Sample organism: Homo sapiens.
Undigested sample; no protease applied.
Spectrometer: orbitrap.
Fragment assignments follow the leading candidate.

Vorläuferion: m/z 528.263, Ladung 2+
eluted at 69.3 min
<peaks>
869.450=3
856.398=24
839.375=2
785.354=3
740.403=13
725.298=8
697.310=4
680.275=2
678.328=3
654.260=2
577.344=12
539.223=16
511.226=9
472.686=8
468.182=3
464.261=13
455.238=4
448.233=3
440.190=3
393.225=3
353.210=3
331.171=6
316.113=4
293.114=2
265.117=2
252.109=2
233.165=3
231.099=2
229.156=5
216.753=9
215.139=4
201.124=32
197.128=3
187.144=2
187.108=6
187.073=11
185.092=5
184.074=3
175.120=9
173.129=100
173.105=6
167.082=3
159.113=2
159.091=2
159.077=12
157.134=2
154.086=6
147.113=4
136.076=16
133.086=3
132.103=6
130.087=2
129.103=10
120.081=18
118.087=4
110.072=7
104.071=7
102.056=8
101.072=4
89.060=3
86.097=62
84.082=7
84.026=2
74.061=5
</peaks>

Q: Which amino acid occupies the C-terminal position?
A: It is arginine (R).

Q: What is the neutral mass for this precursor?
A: 1054.511 Da; that is (m/z − 1.00728) times 2.

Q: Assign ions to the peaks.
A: 175.12 is y1 +R; 393.23 is y3 +AF; 464.26 is y4 +A; 577.34 is y5 +L; 740.40 is y6 +Y; 869.45 is y7 +E; 187.07 is b2 +DA; 316.11 is b3 +E; 159.08 is a2; 86.10 is immonium L/I; 102.06 is immonium E; 120.08 is immonium F; 136.08 is immonium Y

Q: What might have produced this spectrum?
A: DAEYLAAFR
Probability correct: 99%

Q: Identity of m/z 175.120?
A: What appears at m/z 175.120 is y1, namely the last residue (R), charge 1+.

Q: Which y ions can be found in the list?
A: y1, y3, y4, y5, y6 and y7.